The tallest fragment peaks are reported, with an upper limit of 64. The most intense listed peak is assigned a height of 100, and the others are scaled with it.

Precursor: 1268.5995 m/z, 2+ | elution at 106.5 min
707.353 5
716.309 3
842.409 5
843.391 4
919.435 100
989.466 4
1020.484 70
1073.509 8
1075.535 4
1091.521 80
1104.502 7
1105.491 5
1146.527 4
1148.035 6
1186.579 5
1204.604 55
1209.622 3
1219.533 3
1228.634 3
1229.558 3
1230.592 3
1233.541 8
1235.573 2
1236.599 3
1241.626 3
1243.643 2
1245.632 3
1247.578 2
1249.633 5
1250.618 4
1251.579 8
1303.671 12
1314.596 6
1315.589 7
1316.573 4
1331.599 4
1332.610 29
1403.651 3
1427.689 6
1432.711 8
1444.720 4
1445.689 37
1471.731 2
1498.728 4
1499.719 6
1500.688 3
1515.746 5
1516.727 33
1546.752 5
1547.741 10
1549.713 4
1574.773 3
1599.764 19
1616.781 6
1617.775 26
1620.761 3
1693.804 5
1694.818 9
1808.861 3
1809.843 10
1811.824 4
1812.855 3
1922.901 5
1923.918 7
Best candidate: IQEGWLDFDQ[Deamidated]VIATPDMMAAVGK
Certainty: very high
Chemical formula: C113H174N26O36S2; Precursor mass error: -7.1 ppm; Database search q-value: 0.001; Observed mass: 2535.184 Da; Stretches of unproven order: I1-Q2, E3-W5, P15-D16, M17-K23
Fragment ions:
919.44: y9
1091.52: y11
1020.48: y10
1204.60: y12
1445.69: b12
1516.73: b13
1332.61: b11
1617.78: b14
1599.76: b14-H2O
1303.67: y13
1547.74: y15
1809.84: y17
1694.82: y16
1432.71: y14
1073.51: y11-H2O
1233.54: b10
1315.59: b11-NH3
1923.92: y18 isotope
1104.50: b9
1314.60: b11-H2O
1148.04: y21++
1499.72: b13-H2O isotope
1427.69: b12-H2O
842.41: b7
707.35: y7
1922.90: y18
1498.73: b13-H2O
989.47: b8

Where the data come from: Enzymatic digestion was performed using trypsin. The peptide ions were fragmented by CID; the mass spectrometer was LTQ Orbitrap Velos.